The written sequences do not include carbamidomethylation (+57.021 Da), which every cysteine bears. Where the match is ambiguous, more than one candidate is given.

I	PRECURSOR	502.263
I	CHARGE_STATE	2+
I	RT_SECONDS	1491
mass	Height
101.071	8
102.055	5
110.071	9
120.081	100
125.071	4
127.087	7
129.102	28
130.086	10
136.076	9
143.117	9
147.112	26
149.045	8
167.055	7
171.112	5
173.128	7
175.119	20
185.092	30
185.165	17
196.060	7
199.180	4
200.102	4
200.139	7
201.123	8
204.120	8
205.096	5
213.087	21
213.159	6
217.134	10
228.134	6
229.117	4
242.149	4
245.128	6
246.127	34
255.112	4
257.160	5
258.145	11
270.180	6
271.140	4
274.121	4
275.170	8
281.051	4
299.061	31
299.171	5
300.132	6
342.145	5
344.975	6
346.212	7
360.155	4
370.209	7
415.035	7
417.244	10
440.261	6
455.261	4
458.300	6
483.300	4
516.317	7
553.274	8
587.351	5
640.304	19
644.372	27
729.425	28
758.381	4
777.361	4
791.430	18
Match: DPFGAVAAQK
Confidence: confident
PTMs: none | Molecular formula: C45H70N12O14 | Explained intensity: 55% | Organism: Homo sapiens
Identified fragments: 101.071 imm Q; 120.081 imm F; 129.102 y1-H2O; 130.086 y1-NH3; 143.117 AV-CO internal; 147.112 y1; 171.112 AV internal; 185.092 a2; 200.102 AQ internal; 205.096 FG internal; 213.087 b2; 217.134 PF-CO internal; 228.134 GAV internal; 242.149 AVA internal; 245.128 PF internal; 257.160 y2-H2O; 258.145 y2-NH3; 271.140 AAQ internal; 275.170 y2; 299.171 GAVA internal; 342.145 b3-H2O; 346.212 y3; 360.155 b3; 370.209 VAAQ internal; 417.244 y4; 516.317 y5; 587.351 y6; 640.304 b7-H2O; 644.372 y7

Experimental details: The origin of the sample is Homo sapiens. Peptide fragmentation: HCD.